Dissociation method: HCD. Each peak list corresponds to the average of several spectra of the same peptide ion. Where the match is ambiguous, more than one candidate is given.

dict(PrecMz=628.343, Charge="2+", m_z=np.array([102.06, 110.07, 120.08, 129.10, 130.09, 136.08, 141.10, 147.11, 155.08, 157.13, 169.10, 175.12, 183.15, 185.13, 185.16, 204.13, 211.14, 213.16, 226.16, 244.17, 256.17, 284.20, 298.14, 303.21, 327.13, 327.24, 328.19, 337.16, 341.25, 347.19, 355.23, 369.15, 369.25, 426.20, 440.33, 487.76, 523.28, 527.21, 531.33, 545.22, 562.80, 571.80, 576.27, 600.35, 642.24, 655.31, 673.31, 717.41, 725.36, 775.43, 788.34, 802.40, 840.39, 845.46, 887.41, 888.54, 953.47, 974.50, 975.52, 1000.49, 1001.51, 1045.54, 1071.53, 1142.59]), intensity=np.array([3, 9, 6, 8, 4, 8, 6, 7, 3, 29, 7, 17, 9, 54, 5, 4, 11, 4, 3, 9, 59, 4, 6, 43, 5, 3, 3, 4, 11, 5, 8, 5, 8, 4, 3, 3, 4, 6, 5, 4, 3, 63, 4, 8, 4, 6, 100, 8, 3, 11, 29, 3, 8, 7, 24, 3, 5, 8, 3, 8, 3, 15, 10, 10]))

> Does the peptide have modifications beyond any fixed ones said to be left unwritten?
The answer is no.

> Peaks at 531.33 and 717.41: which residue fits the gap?
Peak-to-peak difference 186.08; matches tryptophan (W), residue mass 186.08.

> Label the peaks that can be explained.
m/z 102.06: imm. E
m/z 175.12: y1
m/z 183.15: a2
m/z 211.14: b2
m/z 298.14: PAE internal
m/z 303.21: y2
m/z 426.20: PAEQ internal
m/z 487.76: y7^2
m/z 523.28: y8^2
m/z 531.33: y4
m/z 562.80: y9-H2O^2
m/z 571.80: y9^2
m/z 717.41: y5
m/z 725.36: b6
m/z 845.46: y6
m/z 953.47: b8
m/z 974.50: y7
m/z 975.52: y7 isotope
m/z 1045.54: y8
m/z 1142.59: y9

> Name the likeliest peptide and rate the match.
IPAEQWLDKR
Probability correct: 0.99

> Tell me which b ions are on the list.
b2, b6 and b8.

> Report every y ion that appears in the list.
y1, y2, y4, y5, y6, y7, y8 and y9.

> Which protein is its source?
Protein/nucleic acid deglycase 3 (yajL, Q46948), residues 134 to 143.

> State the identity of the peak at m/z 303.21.
The ion y2 accounts for m/z 303.21: the last 2 residues (KR), charge 1+.